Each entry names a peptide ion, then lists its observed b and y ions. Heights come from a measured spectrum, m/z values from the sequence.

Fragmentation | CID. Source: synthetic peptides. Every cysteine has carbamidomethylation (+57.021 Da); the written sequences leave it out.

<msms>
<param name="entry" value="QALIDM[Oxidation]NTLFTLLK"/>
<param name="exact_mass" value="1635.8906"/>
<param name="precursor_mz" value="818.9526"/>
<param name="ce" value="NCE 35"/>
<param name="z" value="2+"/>
<msms>
<Peak mz="260.197" ab="5" ann="y2"/>
<Peak mz="313.187" ab="15" ann="b3"/>
<Peak mz="373.281" ab="8" ann="y3"/>
<Peak mz="418.268" ab="1" ann="y7²⁺"/>
<Peak mz="426.271" ab="7" ann="b4"/>
<Peak mz="474.329" ab="23" ann="y4"/>
<Peak mz="475.289" ab="5" ann="y8²⁺"/>
<Peak mz="541.298" ab="5" ann="b5"/>
<Peak mz="548.807" ab="1" ann="y9²⁺"/>
<Peak mz="606.321" ab="5" ann="y10²⁺"/>
<Peak mz="621.397" ab="29" ann="y5"/>
<Peak mz="662.863" ab="22" ann="y11²⁺"/>
<Peak mz="688.333" ab="2" ann="b6"/>
<Peak mz="734.481" ab="14" ann="y6"/>
<Peak mz="754.923" ab="2" ann="y13²⁺"/>
<Peak mz="802.376" ab="14" ann="b7"/>
<Peak mz="835.529" ab="10" ann="y7"/>
<Peak mz="903.424" ab="2" ann="b8"/>
<Peak mz="949.572" ab="20" ann="y8"/>
<Peak mz="1016.508" ab="4" ann="b9"/>
<Peak mz="1096.607" ab="35" ann="y9"/>
<Peak mz="1163.577" ab="4" ann="b10"/>
<Peak mz="1211.634" ab="100" ann="y10"/>
<Peak mz="1264.624" ab="3" ann="b11"/>
<Peak mz="1324.718" ab="31" ann="y11"/>
<Peak mz="1377.708" ab="3" ann="b12"/>
<Peak mz="1437.802" ab="12" ann="y12"/>
<Peak mz="1490.792" ab="3" ann="b13"/>
<Peak mz="1508.839" ab="1" ann="y13"/>
</msms>
</msms>

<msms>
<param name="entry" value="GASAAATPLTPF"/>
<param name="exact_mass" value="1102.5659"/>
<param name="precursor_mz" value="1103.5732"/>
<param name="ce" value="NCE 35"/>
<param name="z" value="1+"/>
<msms>
<Peak mz="358.172" ab="1" ann="b5"/>
<Peak mz="364.187" ab="3" ann="y3"/>
<Peak mz="429.209" ab="1" ann="b6"/>
<Peak mz="477.271" ab="1" ann="y4"/>
<Peak mz="530.257" ab="8" ann="b7"/>
<Peak mz="574.324" ab="61" ann="y5"/>
<Peak mz="627.310" ab="1" ann="b8"/>
<Peak mz="675.371" ab="12" ann="y6"/>
<Peak mz="740.394" ab="12" ann="b9"/>
<Peak mz="746.408" ab="1" ann="y7"/>
<Peak mz="817.445" ab="1" ann="y8"/>
<Peak mz="841.441" ab="100" ann="b10"/>
<Peak mz="888.483" ab="1" ann="y9"/>
<Peak mz="938.494" ab="2" ann="b11"/>
<Peak mz="975.515" ab="2" ann="y10"/>
</msms>
</msms>

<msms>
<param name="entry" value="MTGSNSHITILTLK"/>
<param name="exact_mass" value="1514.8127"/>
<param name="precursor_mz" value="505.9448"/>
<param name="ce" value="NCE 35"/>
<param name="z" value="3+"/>
<msms>
<Peak mz="147.113" ab="1" ann="y1"/>
<Peak mz="181.126" ab="1" ann="y3²⁺"/>
<Peak mz="233.095" ab="8" ann="b2"/>
<Peak mz="237.668" ab="1" ann="y4²⁺"/>
<Peak mz="260.197" ab="1" ann="y2"/>
<Peak mz="290.117" ab="1" ann="b3"/>
<Peak mz="294.210" ab="1" ann="y5²⁺"/>
<Peak mz="358.145" ab="1" ann="b7²⁺"/>
<Peak mz="361.245" ab="1" ann="y3"/>
<Peak mz="377.149" ab="1" ann="b4"/>
<Peak mz="401.276" ab="1" ann="y7²⁺"/>
<Peak mz="414.687" ab="1" ann="b8²⁺"/>
<Peak mz="469.805" ab="1" ann="y8²⁺"/>
<Peak mz="474.329" ab="2" ann="y4"/>
<Peak mz="491.192" ab="1" ann="b5"/>
<Peak mz="513.321" ab="1" ann="y9²⁺"/>
<Peak mz="521.753" ab="1" ann="b10²⁺"/>
<Peak mz="578.224" ab="1" ann="b6"/>
<Peak mz="578.295" ab="1" ann="b11²⁺"/>
<Peak mz="587.413" ab="1" ann="y5"/>
<Peak mz="613.859" ab="2" ann="y11²⁺"/>
<Peak mz="628.819" ab="2" ann="b12²⁺"/>
<Peak mz="642.370" ab="68" ann="y12²⁺"/>
<Peak mz="685.361" ab="2" ann="b13²⁺"/>
<Peak mz="688.460" ab="6" ann="y6"/>
<Peak mz="692.893" ab="100" ann="y13²⁺"/>
<Peak mz="715.283" ab="1" ann="b7"/>
<Peak mz="801.544" ab="2" ann="y7"/>
<Peak mz="828.367" ab="1" ann="b8"/>
<Peak mz="929.415" ab="1" ann="b9"/>
<Peak mz="938.603" ab="1" ann="y8"/>
<Peak mz="1025.635" ab="1" ann="y9"/>
<Peak mz="1042.499" ab="1" ann="b10"/>
<Peak mz="1139.678" ab="1" ann="y10"/>
<Peak mz="1256.630" ab="1" ann="b12"/>
</msms>
</msms>

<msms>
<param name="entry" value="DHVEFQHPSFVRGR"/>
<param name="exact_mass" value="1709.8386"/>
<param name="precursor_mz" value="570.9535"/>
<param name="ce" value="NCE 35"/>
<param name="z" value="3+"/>
<msms>
<Peak mz="175.119" ab="1" ann="y1"/>
<Peak mz="194.624" ab="1" ann="y3²⁺"/>
<Peak mz="232.140" ab="1" ann="y2"/>
<Peak mz="244.159" ab="1" ann="y4²⁺"/>
<Peak mz="253.093" ab="26" ann="b2"/>
<Peak mz="352.162" ab="11" ann="b3"/>
<Peak mz="361.209" ab="1" ann="y6²⁺"/>
<Peak mz="388.242" ab="1" ann="y3"/>
<Peak mz="409.735" ab="13" ann="y7²⁺"/>
<Peak mz="447.199" ab="1" ann="b7²⁺"/>
<Peak mz="478.265" ab="5" ann="y8²⁺"/>
<Peak mz="481.204" ab="6" ann="b4"/>
<Peak mz="487.310" ab="2" ann="y4"/>
<Peak mz="539.241" ab="3" ann="b9²⁺"/>
<Peak mz="542.294" ab="8" ann="y9²⁺"/>
<Peak mz="615.828" ab="28" ann="y10²⁺"/>
<Peak mz="628.273" ab="2" ann="b5"/>
<Peak mz="634.378" ab="1" ann="y5"/>
<Peak mz="662.309" ab="2" ann="b11²⁺"/>
<Peak mz="680.349" ab="80" ann="y11²⁺"/>
<Peak mz="721.410" ab="4" ann="y6"/>
<Peak mz="729.884" ab="100" ann="y12²⁺"/>
<Peak mz="740.360" ab="1" ann="b12²⁺"/>
<Peak mz="756.331" ab="2" ann="b6"/>
<Peak mz="768.871" ab="1" ann="b13²⁺"/>
<Peak mz="798.413" ab="1" ann="y13²⁺"/>
<Peak mz="818.463" ab="2" ann="y7"/>
<Peak mz="893.390" ab="2" ann="b7"/>
<Peak mz="955.522" ab="1" ann="y8"/>
<Peak mz="1083.581" ab="1" ann="y9"/>
</msms>
</msms>

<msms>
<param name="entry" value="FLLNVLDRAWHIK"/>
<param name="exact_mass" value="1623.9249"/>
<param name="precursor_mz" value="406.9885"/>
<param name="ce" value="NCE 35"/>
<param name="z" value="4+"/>
<msms>
<Peak mz="133.090" ab="1" ann="y3³⁺"/>
<Peak mz="147.113" ab="12" ann="y1"/>
<Peak mz="195.117" ab="1" ann="y4³⁺"/>
<Peak mz="199.132" ab="8" ann="y3²⁺"/>
<Peak mz="260.197" ab="7" ann="y2"/>
<Peak mz="261.160" ab="41" ann="b2"/>
<Peak mz="270.829" ab="7" ann="y6³⁺"/>
<Peak mz="292.171" ab="4" ann="y4²⁺"/>
<Peak mz="309.172" ab="2" ann="y7³⁺"/>
<Peak mz="346.866" ab="13" ann="y8³⁺"/>
<Peak mz="374.244" ab="6" ann="b3"/>
<Peak mz="397.256" ab="15" ann="y3"/>
<Peak mz="417.903" ab="3" ann="y10³⁺"/>
<Peak mz="455.598" ab="100" ann="y11³⁺"/>
<Peak mz="455.919" ab="100" ann="b11³⁺"/>
<Peak mz="463.254" ab="57" ann="y7²⁺"/>
<Peak mz="486.287" ab="5" ann="b8²⁺"/>
<Peak mz="488.287" ab="30" ann="b4"/>
<Peak mz="493.293" ab="14" ann="y12³⁺"/>
<Peak mz="493.614" ab="14" ann="b12³⁺"/>
<Peak mz="519.796" ab="71" ann="y8²⁺"/>
<Peak mz="569.330" ab="34" ann="y9²⁺"/>
<Peak mz="583.335" ab="4" ann="y4"/>
<Peak mz="587.355" ab="16" ann="b5"/>
<Peak mz="626.352" ab="21" ann="y10²⁺"/>
<Peak mz="654.372" ab="1" ann="y5"/>
<Peak mz="683.375" ab="3" ann="b11²⁺"/>
<Peak mz="700.439" ab="4" ann="b6"/>
</msms>
</msms>

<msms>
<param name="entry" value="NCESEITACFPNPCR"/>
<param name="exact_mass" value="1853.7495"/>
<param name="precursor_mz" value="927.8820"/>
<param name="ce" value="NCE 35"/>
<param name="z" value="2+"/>
<msms>
<Peak mz="275.081" ab="3" ann="b2"/>
<Peak mz="335.150" ab="1" ann="y2"/>
<Peak mz="404.123" ab="7" ann="b3"/>
<Peak mz="432.202" ab="24" ann="y3"/>
<Peak mz="491.155" ab="3" ann="b4"/>
<Peak mz="511.221" ab="1" ann="y8²⁺"/>
<Peak mz="546.245" ab="6" ann="y4"/>
<Peak mz="618.287" ab="1" ann="y10²⁺"/>
<Peak mz="620.198" ab="11" ann="b5"/>
<Peak mz="643.298" ab="100" ann="y5"/>
<Peak mz="726.324" ab="2" ann="y12²⁺"/>
<Peak mz="733.282" ab="20" ann="b6"/>
<Peak mz="790.366" ab="82" ann="y6"/>
<Peak mz="834.330" ab="14" ann="b7"/>
<Peak mz="870.861" ab="13" ann="y14²⁺"/>
<Peak mz="905.367" ab="21" ann="b8"/>
<Peak mz="950.397" ab="73" ann="y7"/>
<Peak mz="1021.434" ab="54" ann="y8"/>
<Peak mz="1065.398" ab="29" ann="b9"/>
<Peak mz="1122.482" ab="94" ann="y9"/>
<Peak mz="1212.466" ab="37" ann="b10"/>
<Peak mz="1235.566" ab="27" ann="y10"/>
<Peak mz="1309.519" ab="3" ann="b11"/>
<Peak mz="1364.609" ab="9" ann="y11"/>
<Peak mz="1423.562" ab="27" ann="b12"/>
<Peak mz="1451.641" ab="15" ann="y12"/>
<Peak mz="1520.615" ab="1" ann="b13"/>
<Peak mz="1580.683" ab="9" ann="y13"/>
<Peak mz="1680.645" ab="4" ann="b14"/>
</msms>
</msms>

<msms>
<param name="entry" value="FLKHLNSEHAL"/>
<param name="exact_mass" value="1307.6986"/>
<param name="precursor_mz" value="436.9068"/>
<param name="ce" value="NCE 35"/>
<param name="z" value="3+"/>
<msms>
<Peak mz="132.102" ab="2" ann="y1"/>
<Peak mz="195.131" ab="1" ann="b3²⁺"/>
<Peak mz="203.139" ab="9" ann="y2"/>
<Peak mz="235.124" ab="1" ann="y4²⁺"/>
<Peak mz="261.160" ab="7" ann="b2"/>
<Peak mz="263.660" ab="1" ann="b4²⁺"/>
<Peak mz="278.640" ab="1" ann="y5²⁺"/>
<Peak mz="320.202" ab="4" ann="b5²⁺"/>
<Peak mz="335.661" ab="1" ann="y6²⁺"/>
<Peak mz="340.198" ab="2" ann="y3"/>
<Peak mz="377.224" ab="8" ann="b6²⁺"/>
<Peak mz="389.255" ab="2" ann="b3"/>
<Peak mz="392.203" ab="6" ann="y7²⁺"/>
<Peak mz="420.740" ab="1" ann="b7²⁺"/>
<Peak mz="460.733" ab="15" ann="y8²⁺"/>
<Peak mz="469.241" ab="2" ann="y4"/>
<Peak mz="485.261" ab="6" ann="b8²⁺"/>
<Peak mz="524.780" ab="44" ann="y9²⁺"/>
<Peak mz="526.314" ab="6" ann="b4"/>
<Peak mz="553.791" ab="100" ann="b9²⁺"/>
<Peak mz="556.273" ab="13" ann="y5"/>
<Peak mz="581.322" ab="28" ann="y10²⁺"/>
<Peak mz="589.309" ab="23" ann="b10²⁺"/>
<Peak mz="639.398" ab="2" ann="b5"/>
<Peak mz="670.315" ab="10" ann="y6"/>
<Peak mz="753.441" ab="1" ann="b6"/>
<Peak mz="783.400" ab="2" ann="y7"/>
<Peak mz="840.473" ab="1" ann="b7"/>
<Peak mz="920.458" ab="3" ann="y8"/>
<Peak mz="969.515" ab="1" ann="b8"/>
</msms>
</msms>

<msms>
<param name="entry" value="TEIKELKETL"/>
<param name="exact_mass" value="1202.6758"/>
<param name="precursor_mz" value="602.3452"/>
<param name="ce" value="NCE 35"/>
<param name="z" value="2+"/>
<msms>
<Peak mz="231.098" ab="34" ann="b2"/>
<Peak mz="233.150" ab="11" ann="y2"/>
<Peak mz="301.163" ab="1" ann="b5²⁺"/>
<Peak mz="302.189" ab="1" ann="y5²⁺"/>
<Peak mz="344.182" ab="15" ann="b3"/>
<Peak mz="357.705" ab="1" ann="b6²⁺"/>
<Peak mz="362.192" ab="4" ann="y3"/>
<Peak mz="366.711" ab="1" ann="y6²⁺"/>
<Peak mz="472.277" ab="12" ann="b4"/>
<Peak mz="486.274" ab="10" ann="b8²⁺"/>
<Peak mz="487.300" ab="100" ann="y8²⁺"/>
<Peak mz="490.287" ab="22" ann="y4"/>
<Peak mz="536.798" ab="34" ann="b9²⁺"/>
<Peak mz="551.821" ab="3" ann="y9²⁺"/>
<Peak mz="601.319" ab="2" ann="b5"/>
<Peak mz="603.371" ab="4" ann="y5"/>
<Peak mz="714.403" ab="46" ann="b6"/>
<Peak mz="732.414" ab="36" ann="y6"/>
<Peak mz="842.498" ab="39" ann="b7"/>
<Peak mz="860.509" ab="43" ann="y7"/>
<Peak mz="971.541" ab="18" ann="b8"/>
<Peak mz="973.593" ab="28" ann="y8"/>
<Peak mz="1072.589" ab="2" ann="b9"/>
<Peak mz="1102.635" ab="1" ann="y9"/>
</msms>
</msms>

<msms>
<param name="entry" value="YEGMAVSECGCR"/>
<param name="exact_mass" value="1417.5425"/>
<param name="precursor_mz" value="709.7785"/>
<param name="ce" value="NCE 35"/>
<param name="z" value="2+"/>
<msms>
<Peak mz="293.113" ab="6" ann="b2"/>
<Peak mz="335.150" ab="1" ann="y2"/>
<Peak mz="350.135" ab="12" ann="b3"/>
<Peak mz="384.642" ab="1" ann="y6²⁺"/>
<Peak mz="392.171" ab="6" ann="y3"/>
<Peak mz="434.176" ab="1" ann="y7²⁺"/>
<Peak mz="481.175" ab="5" ann="b4"/>
<Peak mz="535.215" ab="2" ann="y9²⁺"/>
<Peak mz="552.202" ab="25" ann="y4"/>
<Peak mz="552.212" ab="25" ann="b5"/>
<Peak mz="563.726" ab="11" ann="y10²⁺"/>
<Peak mz="628.247" ab="2" ann="y11²⁺"/>
<Peak mz="651.281" ab="27" ann="b6"/>
<Peak mz="681.244" ab="17" ann="y5"/>
<Peak mz="738.313" ab="2" ann="b7"/>
<Peak mz="768.276" ab="100" ann="y6"/>
<Peak mz="867.345" ab="47" ann="y7"/>
<Peak mz="867.355" ab="47" ann="b8"/>
<Peak mz="938.382" ab="48" ann="y8"/>
<Peak mz="1027.386" ab="3" ann="b9"/>
<Peak mz="1069.422" ab="4" ann="y9"/>
<Peak mz="1084.407" ab="1" ann="b10"/>
<Peak mz="1126.444" ab="29" ann="y10"/>
<Peak mz="1244.438" ab="2" ann="b11"/>
<Peak mz="1255.486" ab="1" ann="y11"/>
</msms>
</msms>

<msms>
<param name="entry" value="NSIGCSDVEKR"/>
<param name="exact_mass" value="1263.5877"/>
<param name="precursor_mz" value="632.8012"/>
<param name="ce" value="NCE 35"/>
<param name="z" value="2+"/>
<msms>
<Peak mz="202.082" ab="5" ann="b2"/>
<Peak mz="303.214" ab="30" ann="y2"/>
<Peak mz="315.166" ab="15" ann="b3"/>
<Peak mz="323.680" ab="1" ann="y5²⁺"/>
<Peak mz="367.196" ab="1" ann="y6²⁺"/>
<Peak mz="372.188" ab="4" ann="b4"/>
<Peak mz="432.257" ab="8" ann="y3"/>
<Peak mz="447.211" ab="4" ann="y7²⁺"/>
<Peak mz="475.722" ab="28" ann="y8²⁺"/>
<Peak mz="531.325" ab="19" ann="y4"/>
<Peak mz="532.218" ab="80" ann="b5"/>
<Peak mz="532.264" ab="80" ann="y9²⁺"/>
<Peak mz="575.780" ab="20" ann="y10²⁺"/>
<Peak mz="619.250" ab="2" ann="b6"/>
<Peak mz="646.352" ab="8" ann="y5"/>
<Peak mz="733.384" ab="21" ann="y6"/>
<Peak mz="734.277" ab="15" ann="b7"/>
<Peak mz="833.346" ab="2" ann="b8"/>
<Peak mz="893.415" ab="19" ann="y7"/>
<Peak mz="950.436" ab="100" ann="y8"/>
<Peak mz="962.388" ab="11" ann="b9"/>
<Peak mz="1063.520" ab="11" ann="y9"/>
<Peak mz="1090.483" ab="4" ann="b10"/>
<Peak mz="1150.552" ab="1" ann="y10"/>
</msms>
</msms>

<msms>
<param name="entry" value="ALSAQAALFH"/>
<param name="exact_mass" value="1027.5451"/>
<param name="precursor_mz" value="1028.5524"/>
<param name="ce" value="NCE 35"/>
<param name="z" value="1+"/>
<msms>
<Peak mz="303.145" ab="4" ann="y2"/>
<Peak mz="343.198" ab="1" ann="b4"/>
<Peak mz="416.229" ab="20" ann="y3"/>
<Peak mz="471.256" ab="9" ann="b5"/>
<Peak mz="487.266" ab="24" ann="y4"/>
<Peak mz="542.293" ab="23" ann="b6"/>
<Peak mz="558.303" ab="27" ann="y5"/>
<Peak mz="613.330" ab="51" ann="b7"/>
<Peak mz="686.362" ab="10" ann="y6"/>
<Peak mz="726.414" ab="68" ann="b8"/>
<Peak mz="757.399" ab="24" ann="y7"/>
<Peak mz="844.431" ab="29" ann="y8"/>
<Peak mz="873.483" ab="100" ann="b9"/>
<Peak mz="957.515" ab="2" ann="y9"/>
</msms>
</msms>